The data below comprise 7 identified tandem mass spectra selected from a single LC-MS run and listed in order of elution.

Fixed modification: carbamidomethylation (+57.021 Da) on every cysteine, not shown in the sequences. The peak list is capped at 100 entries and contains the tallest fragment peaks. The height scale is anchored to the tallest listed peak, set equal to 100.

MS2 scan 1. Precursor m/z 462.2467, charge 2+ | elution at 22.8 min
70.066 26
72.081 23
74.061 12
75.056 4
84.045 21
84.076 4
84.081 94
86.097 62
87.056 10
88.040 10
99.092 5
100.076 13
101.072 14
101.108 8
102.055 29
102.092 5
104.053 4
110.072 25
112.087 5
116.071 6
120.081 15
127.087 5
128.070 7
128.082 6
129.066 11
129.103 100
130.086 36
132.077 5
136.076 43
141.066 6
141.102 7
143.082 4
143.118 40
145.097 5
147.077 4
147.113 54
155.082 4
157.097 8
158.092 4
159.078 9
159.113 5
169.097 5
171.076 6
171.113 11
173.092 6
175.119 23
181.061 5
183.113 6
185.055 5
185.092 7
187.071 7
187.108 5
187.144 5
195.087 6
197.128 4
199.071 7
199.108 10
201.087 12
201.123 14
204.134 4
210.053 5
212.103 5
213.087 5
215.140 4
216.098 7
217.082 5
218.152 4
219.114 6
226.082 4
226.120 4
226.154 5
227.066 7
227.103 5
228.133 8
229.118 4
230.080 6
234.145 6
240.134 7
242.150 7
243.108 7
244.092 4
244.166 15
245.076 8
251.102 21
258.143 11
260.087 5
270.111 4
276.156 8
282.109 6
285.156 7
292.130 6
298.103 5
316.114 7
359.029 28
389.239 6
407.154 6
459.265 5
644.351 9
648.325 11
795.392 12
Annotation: y1 = 147.11; y2 = 276.16; y3 = 389.24; y7 = 795.39; b6 = 648.33; y1-18 = 129.10; y1-17 = 130.09; y2-18 = 258.14; a1 = 101.11; immonium E-18 = 84.05; immonium K-17 = 84.08; immonium L/I = 86.10; immonium D = 88.04; immonium E = 102.06; immonium F = 120.08
Suggested sequence: KFSGDLEK
ID confidence: probable, 95%
Error: +3.1 ppm
Share of listed intensity explained: 40%

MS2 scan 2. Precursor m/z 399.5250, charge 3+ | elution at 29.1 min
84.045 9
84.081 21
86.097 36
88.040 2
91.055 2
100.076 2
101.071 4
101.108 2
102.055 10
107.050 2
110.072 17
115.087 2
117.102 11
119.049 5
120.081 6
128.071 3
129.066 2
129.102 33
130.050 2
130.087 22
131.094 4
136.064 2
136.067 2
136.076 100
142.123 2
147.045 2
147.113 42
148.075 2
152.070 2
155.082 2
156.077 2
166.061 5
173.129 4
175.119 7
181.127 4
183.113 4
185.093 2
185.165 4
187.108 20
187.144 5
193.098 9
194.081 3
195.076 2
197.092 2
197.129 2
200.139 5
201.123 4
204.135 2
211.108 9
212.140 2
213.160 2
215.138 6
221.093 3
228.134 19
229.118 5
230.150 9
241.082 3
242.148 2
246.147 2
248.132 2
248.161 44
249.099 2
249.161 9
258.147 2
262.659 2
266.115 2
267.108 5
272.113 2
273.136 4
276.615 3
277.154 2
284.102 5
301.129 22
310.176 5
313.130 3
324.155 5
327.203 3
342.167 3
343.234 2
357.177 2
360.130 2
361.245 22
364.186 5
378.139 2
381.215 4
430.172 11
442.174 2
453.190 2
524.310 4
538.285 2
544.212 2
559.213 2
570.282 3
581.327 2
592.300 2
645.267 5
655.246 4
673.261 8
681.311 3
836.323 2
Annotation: y1 = 147.11; y2 = 248.16; y3 = 361.25; y3^2+ = 181.13; y4 = 524.31; y4^2+ = 262.66; y5 = 581.33; b2 = 301.13; b3 = 430.17; b4 = 559.21; b6 = 673.26; b7 = 836.32; y1-18 = 129.10; y1-17 = 130.09; y2-18 = 230.15; y3-18 = 343.23; b6-18 = 655.25; a2 = 273.14; a6 = 645.27; int(IT-28) = 187.14; int(GY-28) = 193.10; int(IT-18) = 197.13; int(IT) = 215.14; int(GY) = 221.09; int(HE-18) = 249.10; int(YI-28) = 249.16; int(HE) = 267.11; int(YI) = 277.15; immonium E-18 = 84.05; immonium K-17 = 84.08; immonium L/I = 86.10; immonium K = 101.11; immonium E = 102.06; immonium H = 110.07; immonium Y = 136.08
Suggested sequence: YHEEGGYITK
ID confidence: secure, 99%
Error: +1.9 ppm
Share of listed intensity explained: 68%

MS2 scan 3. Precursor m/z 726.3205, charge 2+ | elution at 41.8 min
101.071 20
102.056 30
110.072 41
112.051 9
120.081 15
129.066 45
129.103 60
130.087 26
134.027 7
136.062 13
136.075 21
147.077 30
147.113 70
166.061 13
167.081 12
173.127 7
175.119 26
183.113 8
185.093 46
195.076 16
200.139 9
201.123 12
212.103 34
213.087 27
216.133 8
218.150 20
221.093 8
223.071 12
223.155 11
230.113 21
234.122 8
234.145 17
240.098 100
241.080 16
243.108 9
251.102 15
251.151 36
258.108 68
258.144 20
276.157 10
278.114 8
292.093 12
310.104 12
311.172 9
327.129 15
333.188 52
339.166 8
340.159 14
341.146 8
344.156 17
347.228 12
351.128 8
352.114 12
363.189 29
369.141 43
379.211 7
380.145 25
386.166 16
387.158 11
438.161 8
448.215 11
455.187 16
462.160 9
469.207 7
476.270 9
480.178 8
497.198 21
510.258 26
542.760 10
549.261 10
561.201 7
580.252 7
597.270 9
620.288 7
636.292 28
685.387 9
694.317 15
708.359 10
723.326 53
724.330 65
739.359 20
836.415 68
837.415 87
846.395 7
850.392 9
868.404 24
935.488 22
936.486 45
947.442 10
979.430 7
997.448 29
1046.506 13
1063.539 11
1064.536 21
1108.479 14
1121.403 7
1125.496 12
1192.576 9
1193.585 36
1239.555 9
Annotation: y1 = 147.11; y2 = 276.16; y3 = 363.19; y4 = 510.26; y6 = 739.36; y7 = 868.40; y8 = 997.45; y9 = 1125.50; y10 = 1239.56; y10^2+ = 620.29; b2 = 213.09; b3 = 327.13; b4 = 455.19; y1-18 = 129.10; y1-17 = 130.09; y2-18 = 258.14; y7-18 = 850.39; y8-18 = 979.43; y9-17 = 1108.48; b2-18 = 195.08; b3-17 = 310.10; b4-17 = 438.16; a2 = 185.09; int(PNQ) = 340.16; int(PNQE) = 469.21; immonium Q = 101.07; immonium E = 102.06; immonium F = 120.08
Suggested sequence: DPNQEETQFSEK
ID confidence: secure, 99%
Error: +3.6 ppm
Share of listed intensity explained: 29%
Further peaks fit a co-eluting peptide: EQEQVLSSTDTGR (2+), giving y1 = 175.12; b2 = 258.11; y3 = 333.19; y4 = 448.22; y5 = 549.26; y6 = 636.29; y7 = 723.33; y8 = 836.42; y10 = 1063.54; y11 = 1192.58

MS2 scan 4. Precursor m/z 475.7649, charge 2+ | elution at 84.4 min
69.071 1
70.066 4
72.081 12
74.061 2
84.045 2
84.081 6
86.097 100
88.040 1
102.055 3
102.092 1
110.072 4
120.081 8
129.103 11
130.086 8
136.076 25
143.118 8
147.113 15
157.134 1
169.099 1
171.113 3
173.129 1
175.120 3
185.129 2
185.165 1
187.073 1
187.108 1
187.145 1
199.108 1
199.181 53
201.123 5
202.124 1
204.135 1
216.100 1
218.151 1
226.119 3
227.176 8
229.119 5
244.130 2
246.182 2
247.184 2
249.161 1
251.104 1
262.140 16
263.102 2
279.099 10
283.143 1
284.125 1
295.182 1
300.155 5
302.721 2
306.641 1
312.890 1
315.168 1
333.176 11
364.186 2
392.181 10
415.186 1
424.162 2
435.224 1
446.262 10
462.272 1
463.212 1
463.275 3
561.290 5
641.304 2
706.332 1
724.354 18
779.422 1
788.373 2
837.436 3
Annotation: y1 = 147.11; y2 = 262.14; y3 = 333.18; y4 = 446.26; y5 = 561.29; y6 = 724.35; y7 = 837.44; b2 = 227.18; y1-18 = 129.10; y1-17 = 130.09; y2-18 = 244.13; y3-18 = 315.17; a2 = 199.18; int(LA-28) = 157.13; int(LA) = 185.13; int(AD) = 187.07; int(DL-28) = 201.12; int(DL) = 229.12; int(YD-28) = 251.10; int(YD) = 279.10; int(DLA) = 300.16; int(IYD) = 392.18; int(DLAD) = 415.19; immonium K-17 = 84.08; immonium L/I = 86.10; immonium D = 88.04; immonium Y = 136.08
Suggested sequence: LIYDLADK
ID confidence: secure, 99%
Error: +3.4 ppm
Share of listed intensity explained: 78%

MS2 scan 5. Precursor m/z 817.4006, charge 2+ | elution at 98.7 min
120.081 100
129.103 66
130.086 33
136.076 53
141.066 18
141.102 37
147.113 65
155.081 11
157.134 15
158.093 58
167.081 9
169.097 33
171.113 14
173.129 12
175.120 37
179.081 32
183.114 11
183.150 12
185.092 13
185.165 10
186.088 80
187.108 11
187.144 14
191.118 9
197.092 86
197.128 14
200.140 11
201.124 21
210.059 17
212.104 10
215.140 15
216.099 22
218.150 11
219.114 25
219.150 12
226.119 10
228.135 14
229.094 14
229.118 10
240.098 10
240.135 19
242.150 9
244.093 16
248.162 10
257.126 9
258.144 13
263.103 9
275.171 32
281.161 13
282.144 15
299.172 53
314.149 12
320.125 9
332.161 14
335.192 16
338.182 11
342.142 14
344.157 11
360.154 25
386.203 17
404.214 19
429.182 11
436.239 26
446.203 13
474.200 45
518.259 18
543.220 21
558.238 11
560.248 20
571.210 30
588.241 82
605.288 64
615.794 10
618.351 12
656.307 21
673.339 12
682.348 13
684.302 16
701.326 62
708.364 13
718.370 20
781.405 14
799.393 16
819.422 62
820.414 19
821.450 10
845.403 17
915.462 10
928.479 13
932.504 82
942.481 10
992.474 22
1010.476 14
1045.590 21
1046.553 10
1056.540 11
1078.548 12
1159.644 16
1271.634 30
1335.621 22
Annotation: y1 = 147.11; y2 = 248.16; y3 = 335.19; y4 = 436.24; y6 = 682.35; y7 = 845.40; y8 = 992.47; y11 = 1335.62; b2 = 186.09; b3 = 299.17; b4 = 386.20; y1-18 = 129.10; y1-17 = 130.09; y7-64 = 781.41; y8-64 = 928.48; y9-64 = 1056.54; y10-18^2+ = 615.79; b3-18 = 281.16; b3-17 = 282.14; a2 = 158.09; int(SQQ) = 344.16; immonium F = 120.08; immonium Y = 136.08
Suggested sequence: NAISQQFYM[+15.9949]VTSTK
ID confidence: secure, 99%
Error: +3.0 ppm
Share of listed intensity explained: 32%

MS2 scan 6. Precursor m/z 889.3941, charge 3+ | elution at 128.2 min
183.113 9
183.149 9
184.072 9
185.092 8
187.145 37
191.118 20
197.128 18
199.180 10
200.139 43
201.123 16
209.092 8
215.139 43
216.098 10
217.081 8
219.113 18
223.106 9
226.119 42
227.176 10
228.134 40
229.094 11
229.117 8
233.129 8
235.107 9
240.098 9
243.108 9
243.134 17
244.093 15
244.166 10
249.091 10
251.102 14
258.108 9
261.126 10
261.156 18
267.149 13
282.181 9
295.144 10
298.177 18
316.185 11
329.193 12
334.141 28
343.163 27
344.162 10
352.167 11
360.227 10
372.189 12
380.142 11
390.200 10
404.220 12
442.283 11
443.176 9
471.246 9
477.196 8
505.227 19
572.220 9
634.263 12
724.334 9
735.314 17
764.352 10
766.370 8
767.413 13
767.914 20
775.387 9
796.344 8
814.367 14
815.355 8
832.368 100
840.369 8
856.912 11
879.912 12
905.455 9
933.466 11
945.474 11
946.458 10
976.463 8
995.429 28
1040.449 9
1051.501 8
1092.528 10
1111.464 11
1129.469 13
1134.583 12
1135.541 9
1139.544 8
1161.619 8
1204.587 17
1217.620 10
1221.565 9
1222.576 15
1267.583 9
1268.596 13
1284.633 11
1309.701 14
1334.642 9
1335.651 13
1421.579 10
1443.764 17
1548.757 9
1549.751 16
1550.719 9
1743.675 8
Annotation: y2 = 261.16; y3 = 390.20; y4 = 505.23; y5 = 634.26; y6 = 735.31; y7 = 832.37; y8 = 995.43; y22^3+ = 840.37; b2 = 219.11; b3 = 334.14; b10 = 1129.47; y3-18 = 372.19; y7-18 = 814.37; y7-17 = 815.36; y12-17 = 1421.58; y14-17^2+ = 796.34; b9-18 = 1040.45; b10-18 = 1111.46; a2 = 191.12; int(PTED) = 443.18; int(PTEDE) = 572.22
Suggested sequence: FADFTM[+15.9949]LDTAVTNNNYPTEDENK
ID confidence: probable, 90%
Error: +4.3 ppm
Share of listed intensity explained: 27%

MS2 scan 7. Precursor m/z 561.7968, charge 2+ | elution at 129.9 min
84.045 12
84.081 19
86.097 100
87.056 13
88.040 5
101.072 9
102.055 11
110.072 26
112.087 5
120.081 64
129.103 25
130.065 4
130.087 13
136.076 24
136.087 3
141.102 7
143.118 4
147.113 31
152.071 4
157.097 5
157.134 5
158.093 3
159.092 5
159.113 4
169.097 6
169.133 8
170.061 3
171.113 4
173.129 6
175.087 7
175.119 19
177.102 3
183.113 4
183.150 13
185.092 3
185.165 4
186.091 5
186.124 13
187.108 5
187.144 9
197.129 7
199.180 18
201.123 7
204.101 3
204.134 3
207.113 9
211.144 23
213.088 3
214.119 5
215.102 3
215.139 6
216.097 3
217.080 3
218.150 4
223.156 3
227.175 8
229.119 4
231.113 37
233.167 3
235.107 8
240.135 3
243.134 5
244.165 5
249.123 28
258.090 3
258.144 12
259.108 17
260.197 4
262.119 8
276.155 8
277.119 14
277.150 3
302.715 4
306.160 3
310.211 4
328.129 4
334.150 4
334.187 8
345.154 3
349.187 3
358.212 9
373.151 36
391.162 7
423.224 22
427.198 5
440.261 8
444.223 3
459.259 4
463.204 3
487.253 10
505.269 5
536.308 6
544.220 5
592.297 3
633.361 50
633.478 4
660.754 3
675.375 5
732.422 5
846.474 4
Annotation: y1 = 147.11; y2 = 276.16; y3 = 423.22; y4 = 536.31; y5 = 633.36; y6 = 732.42; y7 = 846.47; b2 = 277.12; b3 = 391.16; y1-18 = 129.10; y1-17 = 130.09; y2-18 = 258.14; b2-18 = 259.11; b3-18 = 373.15; a1 = 102.06; a2 = 249.12; int(VP-28) = 169.13; int(PL-28) = 183.15; int(NV-28) = 186.12; int(VP) = 197.13; int(PL) = 211.14; int(NV) = 214.12; int(FN) = 262.12; int(VPL) = 310.21; int(PLF) = 358.21; int(PLFE) = 487.25; immonium E-18 = 84.05; immonium K-17 = 84.08; immonium L/I = 86.10; immonium N = 87.06; immonium F = 120.08
Suggested sequence: EFNVPLFEK
ID confidence: secure, 99%
Error: +3.0 ppm
Share of listed intensity explained: 59%

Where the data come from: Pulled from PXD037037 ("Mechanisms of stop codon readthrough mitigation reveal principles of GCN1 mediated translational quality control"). Species listed for the study: Caenorhabditis elegans and Homo sapiens. The sample was digested using trypsin. Spectra from Q Exactive HF, fragmentation method HCD.